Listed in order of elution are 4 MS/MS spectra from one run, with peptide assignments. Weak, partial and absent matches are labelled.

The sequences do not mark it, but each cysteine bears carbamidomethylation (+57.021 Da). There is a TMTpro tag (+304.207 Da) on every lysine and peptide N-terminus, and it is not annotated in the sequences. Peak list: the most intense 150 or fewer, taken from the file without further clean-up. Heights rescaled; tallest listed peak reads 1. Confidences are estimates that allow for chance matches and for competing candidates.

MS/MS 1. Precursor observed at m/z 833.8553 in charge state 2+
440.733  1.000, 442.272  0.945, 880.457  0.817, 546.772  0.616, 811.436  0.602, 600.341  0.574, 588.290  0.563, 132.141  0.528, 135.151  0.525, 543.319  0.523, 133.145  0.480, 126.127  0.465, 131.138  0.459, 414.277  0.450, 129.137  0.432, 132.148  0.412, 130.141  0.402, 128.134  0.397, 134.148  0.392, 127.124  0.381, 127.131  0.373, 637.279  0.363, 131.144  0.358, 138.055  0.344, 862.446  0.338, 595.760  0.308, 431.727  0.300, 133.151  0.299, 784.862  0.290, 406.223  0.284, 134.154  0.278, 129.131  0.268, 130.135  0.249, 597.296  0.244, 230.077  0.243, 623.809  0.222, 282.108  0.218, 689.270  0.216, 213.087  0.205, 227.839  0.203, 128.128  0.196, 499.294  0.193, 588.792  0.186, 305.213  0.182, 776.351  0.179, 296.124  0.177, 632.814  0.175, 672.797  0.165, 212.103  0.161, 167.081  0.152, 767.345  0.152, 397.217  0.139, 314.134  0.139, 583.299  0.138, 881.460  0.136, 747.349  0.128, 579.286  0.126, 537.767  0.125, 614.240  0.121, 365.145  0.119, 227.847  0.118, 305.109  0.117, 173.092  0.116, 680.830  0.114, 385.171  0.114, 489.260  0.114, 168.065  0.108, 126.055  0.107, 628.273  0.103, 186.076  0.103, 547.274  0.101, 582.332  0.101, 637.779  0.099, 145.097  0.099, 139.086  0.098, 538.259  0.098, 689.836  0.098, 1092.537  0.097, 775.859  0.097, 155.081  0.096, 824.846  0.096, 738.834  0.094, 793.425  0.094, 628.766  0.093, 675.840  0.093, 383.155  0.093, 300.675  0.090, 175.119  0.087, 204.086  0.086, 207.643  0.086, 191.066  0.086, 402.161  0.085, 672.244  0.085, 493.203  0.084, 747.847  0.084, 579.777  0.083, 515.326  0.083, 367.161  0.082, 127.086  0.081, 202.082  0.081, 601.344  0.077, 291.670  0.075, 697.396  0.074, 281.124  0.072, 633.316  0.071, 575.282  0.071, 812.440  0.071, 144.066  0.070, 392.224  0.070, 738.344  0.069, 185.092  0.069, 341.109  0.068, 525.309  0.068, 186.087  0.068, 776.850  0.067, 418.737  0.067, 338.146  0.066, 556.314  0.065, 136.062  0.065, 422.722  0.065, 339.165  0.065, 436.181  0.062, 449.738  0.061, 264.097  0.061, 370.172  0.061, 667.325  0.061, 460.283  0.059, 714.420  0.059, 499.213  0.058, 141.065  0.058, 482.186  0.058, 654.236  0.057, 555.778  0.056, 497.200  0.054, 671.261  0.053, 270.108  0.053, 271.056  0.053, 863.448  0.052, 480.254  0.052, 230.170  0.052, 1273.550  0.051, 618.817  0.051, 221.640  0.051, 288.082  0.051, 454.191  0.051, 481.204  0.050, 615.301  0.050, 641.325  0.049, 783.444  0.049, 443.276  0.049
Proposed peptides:
- HTGPNS[+79.9663]PDTANDG (0.99)
Mods: phosphorylation on S6; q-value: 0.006
Assigned peaks: {"126.13": "reporter ion", "127.09": "internal GP-CO", "127.12": "reporter ion", "127.13": "reporter ion", "128.13": "reporter ion", "128.13": "reporter ion", "129.13": "reporter ion", "129.14": "reporter ion", "130.14": "reporter ion", "130.14": "reporter ion", "131.14": "reporter ion", "131.14": "reporter ion", "132.14": "reporter ion", "132.15": "reporter ion", "133.15": "reporter ion", "133.15": "reporter ion", "134.15": "reporter ion", "134.15": "reporter ion", "135.15": "reporter ion", "145.10": "internal TA-CO", "155.08": "internal GP", "173.09": "internal TA", "185.09": "internal PD-CO", "186.09": "internal AN", "191.07": "y2", "202.08": "internal ND-CO", "212.10": "internal PN", "213.09": "internal PD", "230.08": "internal ND", "288.08": "y3-NH3", "296.12": "internal PDT-H2O", "305.11": "y3", "305.21": "tag ion", "314.13": "internal PDT", "370.17": "internal TGPN", "385.17": "internal PDTA", "402.16": "internal DTAN", "414.28": "a1", "440.73": "b6-H3PO4++", "442.27": "b1", "443.28": "b1 13C", "481.20": "b6-NH3++", "489.26": "b7-H3PO4++", "499.21": "internal PDTAN", "515.33": "a2", "525.31": "b2-H2O", "543.32": "b2", "546.77": "b8-H3PO4++", "547.27": "b8-H3PO4++ 13C", "582.33": "b3-H2O", "595.76": "b8++", "597.30": "b9-H3PO4++", "600.34": "b3", "601.34": "b3 13C", "614.24": "internal PDTAND", "632.81": "b10-H3PO4++", "633.32": "b10-H3PO4++ 13C", "637.28": "b9-H2O++", "637.78": "b9-H2O++ 13C", "671.26": "y7-H2O", "672.24": "y7-NH3", "672.80": "b10-H2O++", "689.27": "y7", "689.84": "b11-H3PO4++", "697.40": "b4", "747.35": "b12-H3PO4++", "747.85": "b12-H3PO4++ 13C", "783.44": "a5", "784.86": "precursor-H3PO4++", "793.43": "b5-H2O", "811.44": "b5", "812.44": "b5 13C", "824.85": "precursor-H2O++", "880.46": "b6-H3PO4", "881.46": "b6-H3PO4 13C", "1092.54": "b8-H3PO4", "1273.55": "b9-H2O"}

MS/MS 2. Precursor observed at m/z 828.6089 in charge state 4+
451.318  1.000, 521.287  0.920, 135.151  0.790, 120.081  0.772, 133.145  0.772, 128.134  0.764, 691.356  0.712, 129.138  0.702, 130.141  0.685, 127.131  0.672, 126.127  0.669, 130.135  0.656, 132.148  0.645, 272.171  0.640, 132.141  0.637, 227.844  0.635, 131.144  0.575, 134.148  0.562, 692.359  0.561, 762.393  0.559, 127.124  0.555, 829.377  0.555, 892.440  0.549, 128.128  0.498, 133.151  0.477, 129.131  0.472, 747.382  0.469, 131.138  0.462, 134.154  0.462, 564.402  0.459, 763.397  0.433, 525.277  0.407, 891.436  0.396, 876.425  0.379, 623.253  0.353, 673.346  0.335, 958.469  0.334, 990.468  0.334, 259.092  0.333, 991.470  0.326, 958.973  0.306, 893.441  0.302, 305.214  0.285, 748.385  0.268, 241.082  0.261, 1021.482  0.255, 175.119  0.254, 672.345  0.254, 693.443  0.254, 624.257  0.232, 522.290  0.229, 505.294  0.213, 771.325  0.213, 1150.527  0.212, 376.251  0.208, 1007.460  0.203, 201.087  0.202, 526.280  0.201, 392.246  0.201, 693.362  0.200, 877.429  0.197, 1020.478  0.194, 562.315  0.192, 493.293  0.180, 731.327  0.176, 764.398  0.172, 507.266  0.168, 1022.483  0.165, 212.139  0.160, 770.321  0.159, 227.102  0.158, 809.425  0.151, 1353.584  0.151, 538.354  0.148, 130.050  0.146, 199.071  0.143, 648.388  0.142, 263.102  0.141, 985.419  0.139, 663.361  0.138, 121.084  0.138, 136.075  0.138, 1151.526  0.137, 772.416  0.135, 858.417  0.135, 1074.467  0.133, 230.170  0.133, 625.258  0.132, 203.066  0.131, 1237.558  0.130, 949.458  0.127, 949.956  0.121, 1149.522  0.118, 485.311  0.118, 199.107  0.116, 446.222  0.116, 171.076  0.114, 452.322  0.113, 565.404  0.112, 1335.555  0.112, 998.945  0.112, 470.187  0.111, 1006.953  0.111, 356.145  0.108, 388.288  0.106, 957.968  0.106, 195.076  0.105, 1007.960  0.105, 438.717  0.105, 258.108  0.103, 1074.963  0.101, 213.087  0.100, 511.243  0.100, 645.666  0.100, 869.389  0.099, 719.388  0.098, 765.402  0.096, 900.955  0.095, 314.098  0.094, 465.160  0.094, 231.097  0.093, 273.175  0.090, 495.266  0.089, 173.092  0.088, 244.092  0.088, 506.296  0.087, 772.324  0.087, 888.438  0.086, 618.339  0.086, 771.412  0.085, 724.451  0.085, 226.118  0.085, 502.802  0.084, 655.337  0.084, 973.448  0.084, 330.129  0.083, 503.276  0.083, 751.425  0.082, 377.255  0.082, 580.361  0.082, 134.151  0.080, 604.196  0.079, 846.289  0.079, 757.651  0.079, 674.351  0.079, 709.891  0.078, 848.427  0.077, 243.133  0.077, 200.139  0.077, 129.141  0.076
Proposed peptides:
- SEPEENIDS[+79.9663]NS[+79.9663]ES[+79.9663]EREEIELK (0.90)
Mods: phosphorylation on S9, phosphorylation on S11 and phosphorylation on S13; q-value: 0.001; From protein: AT-rich interactive domain-containing protein 4A (ARID4A, P29374); Organism: Homo sapiens
Assigned peaks: {"126.13": "reporter ion", "127.12": "reporter ion", "127.13": "reporter ion", "128.13": "reporter ion", "128.13": "reporter ion", "129.13": "reporter ion", "129.14": "reporter ion", "129.14": "reporter ion", "130.14": "reporter ion", "130.14": "reporter ion", "131.14": "reporter ion", "131.14": "reporter ion", "132.14": "reporter ion", "132.15": "reporter ion", "133.15": "reporter ion", "133.15": "reporter ion", "134.15": "reporter ion", "134.15": "reporter ion", "134.15": "reporter ion", "135.15": "reporter ion", "305.21": "tag ion", "356.15": "internal EPE", "392.25": "b1", "451.32": "y1", "452.32": "y1 13C", "470.19": "internal PEEN", "493.29": "a2", "503.28": "b2-H2O", "521.29": "b2", "522.29": "b2 13C", "564.40": "y2", "565.40": "y2 13C", "618.34": "b3", "693.44": "y3", "709.89": "y9-H3PO4++", "719.39": "a4", "747.38": "b4", "748.39": "b4 13C", "848.43": "a5", "858.42": "b5-H2O", "876.43": "b5", "877.43": "b5 13C", "973.45": "b6-NH3", "990.47": "b6", "991.47": "b6 13C"}

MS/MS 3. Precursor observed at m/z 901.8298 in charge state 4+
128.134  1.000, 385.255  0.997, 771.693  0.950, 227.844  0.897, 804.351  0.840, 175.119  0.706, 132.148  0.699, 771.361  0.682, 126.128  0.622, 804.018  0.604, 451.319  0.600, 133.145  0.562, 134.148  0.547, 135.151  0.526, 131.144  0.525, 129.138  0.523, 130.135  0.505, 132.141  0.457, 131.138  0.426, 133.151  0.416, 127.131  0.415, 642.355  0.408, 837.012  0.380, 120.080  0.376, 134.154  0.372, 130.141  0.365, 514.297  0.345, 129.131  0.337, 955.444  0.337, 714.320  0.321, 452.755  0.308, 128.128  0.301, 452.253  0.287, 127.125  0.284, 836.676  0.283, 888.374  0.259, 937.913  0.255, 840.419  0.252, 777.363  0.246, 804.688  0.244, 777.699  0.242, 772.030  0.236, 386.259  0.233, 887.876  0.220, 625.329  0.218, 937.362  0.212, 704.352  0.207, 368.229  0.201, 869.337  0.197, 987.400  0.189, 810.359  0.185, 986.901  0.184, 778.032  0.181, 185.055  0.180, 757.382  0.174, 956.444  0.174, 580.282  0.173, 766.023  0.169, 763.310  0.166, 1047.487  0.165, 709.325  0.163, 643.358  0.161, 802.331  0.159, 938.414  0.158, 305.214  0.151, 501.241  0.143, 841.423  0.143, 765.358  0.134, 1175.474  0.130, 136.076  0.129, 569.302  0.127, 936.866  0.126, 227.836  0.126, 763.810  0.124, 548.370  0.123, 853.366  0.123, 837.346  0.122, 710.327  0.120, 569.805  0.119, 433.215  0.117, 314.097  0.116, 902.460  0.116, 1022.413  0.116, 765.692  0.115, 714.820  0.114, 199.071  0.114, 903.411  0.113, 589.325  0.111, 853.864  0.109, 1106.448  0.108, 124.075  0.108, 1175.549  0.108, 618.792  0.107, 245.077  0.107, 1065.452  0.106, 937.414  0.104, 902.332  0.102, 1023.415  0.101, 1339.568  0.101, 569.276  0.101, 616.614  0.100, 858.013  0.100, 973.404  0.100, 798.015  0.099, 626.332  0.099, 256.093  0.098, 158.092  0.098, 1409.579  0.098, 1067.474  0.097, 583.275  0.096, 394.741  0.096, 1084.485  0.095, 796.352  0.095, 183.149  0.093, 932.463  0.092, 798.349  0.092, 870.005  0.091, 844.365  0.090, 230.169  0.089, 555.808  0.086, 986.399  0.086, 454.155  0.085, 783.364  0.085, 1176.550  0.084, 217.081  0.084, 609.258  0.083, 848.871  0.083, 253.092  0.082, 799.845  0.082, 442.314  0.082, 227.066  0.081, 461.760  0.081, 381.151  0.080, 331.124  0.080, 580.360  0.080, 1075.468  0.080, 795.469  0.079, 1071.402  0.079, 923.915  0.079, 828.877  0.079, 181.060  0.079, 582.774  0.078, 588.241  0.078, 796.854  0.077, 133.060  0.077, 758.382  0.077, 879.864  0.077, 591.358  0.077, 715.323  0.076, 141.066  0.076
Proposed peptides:
- SQS[+79.9663]DLDDQHDYDS[+79.9663]VAS[+79.9663]DEDT[+79.9663]DQEPLR (0.65)
- S[+79.9663]QSDLDDQHDYDS[+79.9663]VAS[+79.9663]DEDT[+79.9663]DQEPLR (0.25)
From protein: ARF GTPase-activating protein GIT1 (GIT1, Q9Y2X7); Organism: Homo sapiens
Assigned peaks, taking the likeliest candidate: {"126.13": "reporter ion", "127.13": "reporter ion", "127.13": "reporter ion", "128.13": "reporter ion", "128.13": "reporter ion", "129.13": "reporter ion", "129.14": "reporter ion", "130.14": "reporter ion", "130.14": "reporter ion", "131.14": "reporter ion", "131.14": "reporter ion", "132.14": "reporter ion", "132.15": "reporter ion", "133.15": "reporter ion", "133.15": "reporter ion", "134.15": "reporter ion", "134.15": "reporter ion", "135.15": "reporter ion", "136.08": "immonium Y", "158.09": "y1-NH3", "175.12": "y1", "305.21": "tag ion", "368.23": "y3-NH3", "381.15": "internal DQH", "385.26": "y3", "386.26": "y3 13C", "514.30": "y4", "589.33": "b3-H3PO4", "625.33": "y5-NH3", "626.33": "y5-NH3 13C", "642.36": "y5", "643.36": "y5 13C", "704.35": "b4-H3PO4", "714.32": "b10-H3PO4++", "714.82": "b10-H3PO4++ 13C", "715.32": "b10-H3PO4++ 13C2", "757.38": "y6", "758.38": "y6 13C", "763.31": "b10++", "763.81": "b10++ 13C", "802.33": "b4", "804.02": "y25++++", "840.42": "y7-H3PO4", "841.42": "y7-H3PO4 13C", "853.37": "b12-H3PO4++", "853.86": "b12-H3PO4++ 13C", "932.46": "b6-H3PO4", "936.87": "b13-H3PO4++", "937.36": "b13-H3PO4++ 13C", "955.44": "y8-H3PO4", "956.44": "y8-H3PO4 13C", "986.40": "b14-H3PO4++", "986.90": "b14-H3PO4++ 13C", "987.40": "b14-H3PO4++ 13C2", "1047.49": "b7-H3PO4", "1084.49": "y9-H3PO4", "1175.55": "b8-H3PO4", "1176.55": "b8-H3PO4 13C"}

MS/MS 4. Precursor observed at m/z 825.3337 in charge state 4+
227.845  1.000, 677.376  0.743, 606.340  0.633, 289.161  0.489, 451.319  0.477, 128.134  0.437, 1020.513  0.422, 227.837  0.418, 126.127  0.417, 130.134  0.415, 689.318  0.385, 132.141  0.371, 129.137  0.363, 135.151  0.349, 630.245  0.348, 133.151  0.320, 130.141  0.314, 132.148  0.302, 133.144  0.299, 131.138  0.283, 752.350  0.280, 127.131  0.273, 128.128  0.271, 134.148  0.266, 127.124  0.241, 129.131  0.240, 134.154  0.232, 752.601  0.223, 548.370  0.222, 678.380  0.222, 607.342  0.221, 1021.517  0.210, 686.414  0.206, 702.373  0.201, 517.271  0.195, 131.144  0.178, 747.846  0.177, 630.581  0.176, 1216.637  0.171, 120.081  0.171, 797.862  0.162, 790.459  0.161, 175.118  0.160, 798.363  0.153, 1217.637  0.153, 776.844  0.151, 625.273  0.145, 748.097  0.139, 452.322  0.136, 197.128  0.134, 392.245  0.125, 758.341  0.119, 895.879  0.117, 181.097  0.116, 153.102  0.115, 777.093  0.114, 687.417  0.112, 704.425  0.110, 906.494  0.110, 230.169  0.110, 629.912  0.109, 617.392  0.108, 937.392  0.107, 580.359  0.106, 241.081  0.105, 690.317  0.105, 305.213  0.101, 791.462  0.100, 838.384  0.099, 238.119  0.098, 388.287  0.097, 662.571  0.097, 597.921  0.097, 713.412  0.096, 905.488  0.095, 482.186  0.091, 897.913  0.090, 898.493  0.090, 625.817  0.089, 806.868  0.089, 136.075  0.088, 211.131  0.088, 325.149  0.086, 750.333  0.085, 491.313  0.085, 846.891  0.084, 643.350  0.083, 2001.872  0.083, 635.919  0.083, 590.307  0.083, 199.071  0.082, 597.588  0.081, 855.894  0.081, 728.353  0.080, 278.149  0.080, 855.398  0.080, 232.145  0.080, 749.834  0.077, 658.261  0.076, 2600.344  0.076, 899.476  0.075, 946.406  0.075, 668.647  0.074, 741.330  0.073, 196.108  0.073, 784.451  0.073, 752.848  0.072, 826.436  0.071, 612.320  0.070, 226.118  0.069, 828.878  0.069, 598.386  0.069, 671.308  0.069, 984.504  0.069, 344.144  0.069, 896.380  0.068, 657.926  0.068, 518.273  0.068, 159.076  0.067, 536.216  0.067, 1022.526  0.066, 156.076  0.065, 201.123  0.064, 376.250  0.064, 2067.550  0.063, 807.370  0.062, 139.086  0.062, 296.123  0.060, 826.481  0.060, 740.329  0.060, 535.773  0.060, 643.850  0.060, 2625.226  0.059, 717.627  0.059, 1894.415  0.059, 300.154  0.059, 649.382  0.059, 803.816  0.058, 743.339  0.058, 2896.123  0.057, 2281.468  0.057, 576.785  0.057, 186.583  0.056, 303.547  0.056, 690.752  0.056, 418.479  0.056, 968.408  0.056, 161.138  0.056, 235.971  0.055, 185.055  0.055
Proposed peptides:
- SVDALDDLT[+79.9663]PPS[+79.9663]T[+79.9663]AES[+79.9663]GSRSPTSNGGR (0.20)
- SVDALDDLT[+79.9663]PPS[+79.9663]TAES[+79.9663]GS[+79.9663]RSPTSNGGR (0.15)
- SVDALDDLT[+79.9663]PPST[+79.9663]AES[+79.9663]GS[+79.9663]RSPTSNGGR (0.10)
- SVDALDDLT[+79.9663]PPS[+79.9663]T[+79.9663]AESGS[+79.9663]RSPTSNGGR (0.10)
Assigned peaks, taking the likeliest candidate: {"126.13": "reporter ion", "127.12": "reporter ion", "127.13": "reporter ion", "128.13": "reporter ion", "128.13": "reporter ion", "129.13": "reporter ion", "129.14": "reporter ion", "130.13": "reporter ion", "130.14": "reporter ion", "131.14": "reporter ion", "131.14": "reporter ion", "132.14": "reporter ion", "132.15": "reporter ion", "133.14": "reporter ion", "133.15": "reporter ion", "134.15": "reporter ion", "134.15": "reporter ion", "135.15": "reporter ion", "175.12": "y1", "289.16": "y3", "300.15": "internal DAL", "305.21": "tag ion", "344.14": "internal LDD", "392.25": "b1", "491.31": "b2", "606.34": "b3", "607.34": "b3 13C", "649.38": "a4", "671.31": "y7-NH3", "677.38": "b4", "678.38": "b4 13C", "758.34": "y8-NH3", "790.46": "b5", "791.46": "b5 13C", "905.49": "b6", "1020.51": "b7", "1021.52": "b7 13C", "1022.53": "b7 13C2", "1216.64": "b9-H3PO4", "1217.64": "b9-H3PO4 13C", "2896.12": "b23"}

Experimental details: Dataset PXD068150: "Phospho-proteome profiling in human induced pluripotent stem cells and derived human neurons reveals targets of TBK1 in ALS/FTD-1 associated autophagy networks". Biological source: Homo sapiens. The study identifies TBK1 phosphorylation targets linked to ALS/FTD by comparing isogenic induced pluripotent stem cell lines with different TBK1 genotypes, both as proliferating stem cells and as induced excitatory neurons. Samples were multiplexed with TMTpro 18-plex labels and analysed by phosphoproteomics normalised to protein abundance. Sample conditions: method: TMTpro 18-plex, Orbitrap HCD MS2. The sample was digested using trypsin. Fragmentation used: HCD.